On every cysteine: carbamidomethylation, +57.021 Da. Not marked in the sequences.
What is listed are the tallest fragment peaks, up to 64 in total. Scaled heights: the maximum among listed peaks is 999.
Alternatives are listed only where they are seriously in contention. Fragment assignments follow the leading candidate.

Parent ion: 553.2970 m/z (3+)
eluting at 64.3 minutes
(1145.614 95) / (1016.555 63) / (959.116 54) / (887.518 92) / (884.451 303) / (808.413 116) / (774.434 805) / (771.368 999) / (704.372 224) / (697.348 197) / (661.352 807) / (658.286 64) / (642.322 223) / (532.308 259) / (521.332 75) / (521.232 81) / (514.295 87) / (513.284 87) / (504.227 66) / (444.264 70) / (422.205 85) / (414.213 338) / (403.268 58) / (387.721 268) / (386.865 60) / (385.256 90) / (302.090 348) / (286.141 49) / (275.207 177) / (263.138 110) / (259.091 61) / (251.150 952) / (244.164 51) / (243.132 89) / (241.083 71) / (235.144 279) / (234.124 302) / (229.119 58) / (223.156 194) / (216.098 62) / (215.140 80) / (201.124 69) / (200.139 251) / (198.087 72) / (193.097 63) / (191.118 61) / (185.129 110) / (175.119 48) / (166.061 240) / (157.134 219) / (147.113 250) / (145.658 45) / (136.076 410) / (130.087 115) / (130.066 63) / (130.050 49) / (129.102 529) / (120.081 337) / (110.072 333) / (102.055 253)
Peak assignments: {"147.11": "y1", "275.21": "y2", "403.27": "y3", "532.31": "y4", "661.35": "y5", "774.43": "y6", "387.72": "y6²⁺", "887.52": "y7", "444.26": "y7²⁺", "1016.56": "y8", "1145.61": "y9", "704.37": "y11²⁺", "251.15": "b2", "414.21": "b3", "513.28": "b4", "642.32": "b5", "771.37": "b6", "884.45": "b7", "129.10": "y1-H2O", "130.09": "y1-NH3", "385.26": "y3-H2O", "514.30": "y4-H2O", "223.16": "a2", "201.12": "internal-VE-CO", "215.14": "internal-EI-CO", "229.12": "internal-VE", "235.14": "internal-YV-CO", "241.08": "internal-EE-H2O", "243.13": "internal-EI", "259.09": "internal-EE", "263.14": "internal-YV", "102.06": "imm E", "110.07": "imm H", "136.08": "imm Y"}
What it could be:
* LHYVEEILEEQKK (0.99)
Mods: none
Chemical formula: C75H120N18O24
Theoretical neutral mass: 1656.8723 Da
Error: -1.9 ppm
Backbone bonds with an ion: 11 of 12
Neutral mass: 1656.869 Da

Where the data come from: The specimen is from Arabidopsis thaliana. Recorded for this sample: strain: Columbia-0; genotype: wild type. The enzyme used for digestion was trypsin. The spectra come from Q Exactive HF, and fragmentation was by HCD.